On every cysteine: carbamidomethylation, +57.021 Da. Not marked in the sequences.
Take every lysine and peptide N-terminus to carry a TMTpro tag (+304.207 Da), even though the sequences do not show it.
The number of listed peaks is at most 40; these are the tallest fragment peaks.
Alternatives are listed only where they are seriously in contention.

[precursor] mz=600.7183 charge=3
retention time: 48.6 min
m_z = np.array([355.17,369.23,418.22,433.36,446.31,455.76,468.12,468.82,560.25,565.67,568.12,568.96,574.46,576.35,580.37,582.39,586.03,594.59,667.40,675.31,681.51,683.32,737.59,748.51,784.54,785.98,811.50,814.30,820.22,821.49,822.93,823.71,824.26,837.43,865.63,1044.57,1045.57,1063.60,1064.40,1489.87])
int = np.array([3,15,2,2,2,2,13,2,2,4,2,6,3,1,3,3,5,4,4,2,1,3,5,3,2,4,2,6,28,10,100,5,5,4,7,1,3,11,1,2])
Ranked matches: {"KQLELEK": 0.70, "KQIEELK": 0.20}
Neutral mass: 1799.133 Da
Marked peaks for the first candidate: [(580.37, "y2"), (468.12, "y5(2+)"), (1063.60, "y6"), (737.59, "b1"), (369.23, "b1(2+)"), (865.63, "b2"), (1045.57, "y6-H2O"), (1064.40, "y6 iso1")]

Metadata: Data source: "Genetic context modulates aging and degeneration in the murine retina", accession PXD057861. The sample derives from Mus musculus. Sample conditions: material: retina; mixed conditions: nine mouse strains at 4, 12 and 18 months, both sexes, plus pooled carrier channel. The enzyme used for digestion was trypsin. Peptides were fragmented with CID and the spectra were recorded on Orbitrap Eclipse. The fragment scans are low resolution (about ±0.5 m/z).